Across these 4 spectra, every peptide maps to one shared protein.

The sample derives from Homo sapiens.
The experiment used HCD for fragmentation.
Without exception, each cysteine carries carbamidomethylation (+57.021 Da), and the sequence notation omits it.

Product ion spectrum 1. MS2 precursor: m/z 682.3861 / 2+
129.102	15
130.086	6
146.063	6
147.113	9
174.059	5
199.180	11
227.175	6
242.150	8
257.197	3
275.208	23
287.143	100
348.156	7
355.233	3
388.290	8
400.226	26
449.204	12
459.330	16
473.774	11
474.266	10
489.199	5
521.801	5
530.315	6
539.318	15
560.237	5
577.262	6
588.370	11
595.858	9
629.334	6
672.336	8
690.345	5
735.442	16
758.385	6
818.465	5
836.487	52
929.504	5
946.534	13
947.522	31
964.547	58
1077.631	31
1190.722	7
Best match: (+42.01)-MLLQTFEAIKK
Est. probability: 99%
Other candidates: -
Annotation:
287.14,b2
964.55,y8
836.49,y7
1077.63,y9
947.52,y8-NH3
400.23,b3
275.21,y2
459.33,y4
735.44,y6
129.10,y1-H2O
539.32,y9^2
946.53,y8-H2O
449.20,internal TFEA
199.18,internal LL-CO
588.37,y5
473.77,y8-H2O^2
474.27,y8-NH3^2
147.11,y1
595.86,y10^2
388.29,y3
242.15,internal LQ
1190.72,y10
348.16,internal FEA
227.18,internal LL
629.33,b5
530.32,y9-H2O^2
758.39,b6-H2O
130.09,y1-NH3
146.06,a1
174.06,b1
257.20,y2-H2O
355.23,internal LLQ

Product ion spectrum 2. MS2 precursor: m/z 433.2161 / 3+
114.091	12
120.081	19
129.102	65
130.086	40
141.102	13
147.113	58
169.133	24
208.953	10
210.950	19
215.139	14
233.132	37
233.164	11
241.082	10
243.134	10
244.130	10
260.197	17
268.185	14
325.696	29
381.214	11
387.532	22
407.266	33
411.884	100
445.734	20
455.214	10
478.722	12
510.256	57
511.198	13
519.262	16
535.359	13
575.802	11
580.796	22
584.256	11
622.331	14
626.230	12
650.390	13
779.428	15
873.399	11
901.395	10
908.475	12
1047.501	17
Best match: M(+15.99)IEEEDKFIK
Est. probability: 99%
Other candidates: -
Annotation:
411.88,p-CH4SO^3
129.10,y1-H2O
147.11,y1
510.26,y8-H2O^2
130.09,y1-NH3
233.13,a2
407.27,y3
325.70,y5^2
445.73,y7-H2O^2
120.08,immonium F
260.20,y2
519.26,y8^2
779.43,y6
268.19,y4^2
215.14,internal IE-CO
650.39,y5
535.36,y4
908.48,y7
575.80,y9^2
584.26,b5-CH4SO
381.21,y6-H2O^2
455.21,b4-CH4SO
243.13,internal IE
244.13,internal DK

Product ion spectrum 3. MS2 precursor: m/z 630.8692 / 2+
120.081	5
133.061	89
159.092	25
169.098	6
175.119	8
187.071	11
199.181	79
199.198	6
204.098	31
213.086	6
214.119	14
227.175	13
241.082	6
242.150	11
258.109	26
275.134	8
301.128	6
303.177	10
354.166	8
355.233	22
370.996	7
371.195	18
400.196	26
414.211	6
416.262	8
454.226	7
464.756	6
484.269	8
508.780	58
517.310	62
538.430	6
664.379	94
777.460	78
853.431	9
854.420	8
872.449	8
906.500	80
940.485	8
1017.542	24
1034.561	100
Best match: LIQELFTLQR
Est. probability: 99%
Other candidates: -
Annotation:
1034.56,y8
664.38,y5
906.50,y7
199.18,a2
777.46,y6
517.31,y4
508.78,y8-H2O^2
258.11,internal QE
1017.54,y8-NH3
355.23,b3
371.20,internal IQE
227.18,b2
242.15,internal IQ
303.18,y2
416.26,y3
484.27,b4
175.12,y1
120.08,immonium F

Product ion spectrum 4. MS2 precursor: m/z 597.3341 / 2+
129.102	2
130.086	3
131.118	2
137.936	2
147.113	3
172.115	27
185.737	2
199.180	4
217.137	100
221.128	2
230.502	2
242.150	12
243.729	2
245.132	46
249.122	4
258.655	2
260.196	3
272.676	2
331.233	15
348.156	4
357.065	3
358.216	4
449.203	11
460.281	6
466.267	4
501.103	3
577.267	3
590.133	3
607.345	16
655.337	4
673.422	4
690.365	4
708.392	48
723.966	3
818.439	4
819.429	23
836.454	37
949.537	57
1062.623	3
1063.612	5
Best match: MLLQTFEAIK
Est. probability: 99%
Other candidates: -
Annotation:
217.14,a2
949.54,y8
708.39,y6
245.13,b2
836.45,y7
819.43,y7-NH3
607.35,y5
331.23,y3
242.15,internal LQ
449.20,internal TFEA
460.28,y4
466.27,y8-H2O^2
358.22,b3
818.44,y7-H2O
348.16,internal FEA
249.12,internal TF
1062.62,y9
260.20,y2
130.09,y1-NH3
147.11,y1
129.10,y1-H2O
221.13,internal TF-CO

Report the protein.
Coiled-coil domain-containing protein 172 (CCDC172, P0C7W6).

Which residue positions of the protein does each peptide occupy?
MLLQTFEAIK (89-98), MLLQTFEAIKK (89-99), MIEEEDKFIK (101-110), LIQELFTLQR (171-180).

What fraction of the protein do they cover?
12% (31 of 258 residues).